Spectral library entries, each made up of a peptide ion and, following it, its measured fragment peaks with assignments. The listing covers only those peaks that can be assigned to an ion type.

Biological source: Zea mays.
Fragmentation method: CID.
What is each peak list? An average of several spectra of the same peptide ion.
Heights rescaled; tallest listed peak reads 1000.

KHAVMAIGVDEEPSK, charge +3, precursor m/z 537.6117
331.191: 205 y3
436.260: 86 b4
460.230: 128 y4
567.296: 132 b5
589.273: 205 y5
610.340: 109 a6
638.335: 792 b6
704.298: 924 y6
751.418: 177 b7
803.363: 214 y7
808.437: 330 b8
860.386: 1000 y8
973.476: 113 y9
Assignment confidence: 99%

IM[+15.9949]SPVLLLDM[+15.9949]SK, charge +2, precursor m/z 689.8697
261.125: 738 b2
348.166: 500 b3
381.171: 500 y3
397.241: 500 internal SPVL
496.210: 738 y4
609.284: 738 y5
681.367: 500 prec-NH3++
722.375: 738 y6
771.458: 500 y7-CH4SO
1031.599: 1000 y9
1054.609: 1000 y10-CH4SO
1118.620: 738 y10
Assignment confidence: 99%

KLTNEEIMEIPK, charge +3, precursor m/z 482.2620
244.161: 474 y2
343.226: 153 b3
440.244: 284 b4-NH3
457.268: 203 b4
486.289: 265 y4
586.308: 725 b5
617.322: 1000 y5
687.359: 124 a6
697.338: 259 b6-H2O
698.330: 176 b6-NH3
715.351: 932 b6
730.403: 370 y6
828.437: 269 b7
Assignment confidence: 99%